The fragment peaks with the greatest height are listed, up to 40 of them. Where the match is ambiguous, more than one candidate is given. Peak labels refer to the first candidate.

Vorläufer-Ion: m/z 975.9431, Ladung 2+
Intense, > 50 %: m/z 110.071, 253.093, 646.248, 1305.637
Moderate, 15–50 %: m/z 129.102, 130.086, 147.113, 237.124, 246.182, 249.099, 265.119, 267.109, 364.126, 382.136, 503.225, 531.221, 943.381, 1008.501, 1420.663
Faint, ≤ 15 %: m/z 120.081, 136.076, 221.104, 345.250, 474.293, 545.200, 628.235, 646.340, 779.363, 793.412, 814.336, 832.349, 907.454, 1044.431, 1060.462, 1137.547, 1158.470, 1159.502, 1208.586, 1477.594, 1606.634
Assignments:
ion	m/z
y1 +K	147.113
y2 +V	246.182
y3 +V	345.250
y4 +E	474.293
y6 +GD	646.340
y7 +F	793.412
y8 +N	907.454
y9 +T	1008.501
y10 +E	1137.547
y11 +A	1208.586
y12 +P	1305.637
y13 +D	1420.663
y14++ +H	779.363
b2 +TY	265.119
b4 +EH	531.221
b5 +D	646.248
b7 +PA	814.336
b8 +E	943.381
b9 +T	1044.431
b10 +N	1158.470
b13 +FGD	1477.594
b14 +E	1606.634
y1-H2O	129.102
y1-NH3	130.086
b5-H2O	628.235
a2	237.124
a4	503.225
internal EH-H2O	249.099
internal HD	253.093
internal EH	267.109
internal EHD-H2O	364.126
internal EHD	382.136
internal YEHD	545.200
Imm-H	110.071
Imm-F	120.081
Imm-Y	136.076
Potential peptides:
1) TYEHDPAETNFGDEVVK, 99%
Modifications: none
Elemental formula: C85H123N21O32
Monoisotopic mass: 1949.8643 Da
Mass error: +3.8 ppm
Share of listed intensity explained: 96%
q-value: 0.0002
Measured neutral mass: 1949.872 Da
Cleavage: one end was not made by the enzyme

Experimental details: Enzymatic digestion was performed using trypsin. How were the ions fragmented? By HCD.